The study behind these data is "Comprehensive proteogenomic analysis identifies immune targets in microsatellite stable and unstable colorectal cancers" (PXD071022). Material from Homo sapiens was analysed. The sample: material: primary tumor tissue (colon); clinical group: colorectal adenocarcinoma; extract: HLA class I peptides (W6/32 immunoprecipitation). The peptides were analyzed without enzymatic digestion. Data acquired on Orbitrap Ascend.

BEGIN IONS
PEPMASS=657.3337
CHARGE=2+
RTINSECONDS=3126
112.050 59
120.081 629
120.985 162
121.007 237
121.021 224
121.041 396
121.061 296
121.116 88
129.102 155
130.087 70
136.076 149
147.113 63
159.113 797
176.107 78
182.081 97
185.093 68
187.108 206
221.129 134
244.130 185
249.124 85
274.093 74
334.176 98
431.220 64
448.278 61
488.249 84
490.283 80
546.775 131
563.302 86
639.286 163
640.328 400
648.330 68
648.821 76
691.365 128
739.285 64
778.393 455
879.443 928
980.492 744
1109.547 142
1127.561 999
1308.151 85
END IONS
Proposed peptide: SVFTTSQDSTLK
Confidence: very high
Other contenders: none
Chemical formula: C56H92N14O22
Monoisotopic mass: 1312.6511 Da
Error: +1.4 ppm
Intensity explained: 66%
Bond coverage: 8 of 11
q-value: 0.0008
Order taken from the database: S1-V2, S9-L11
Fragment ions: {"imm F": 120.08, "y1-H2O": 129.10, "y1-NH3": 130.09, "y1": 147.11, "a2": 159.11, "b2": 187.11, "int(FT-CO)": 221.13, "int(FT)": 249.12, "b3": 334.18, "y8-H2O++": 431.22, "y4": 448.28, "y5": 563.30, "p-H2O++": 648.33, "p-NH3++": 648.82, "y6": 691.37, "y7": 778.39, "y8": 879.44, "y9": 980.49, "y10-H2O": 1109.55, "y10": 1127.56}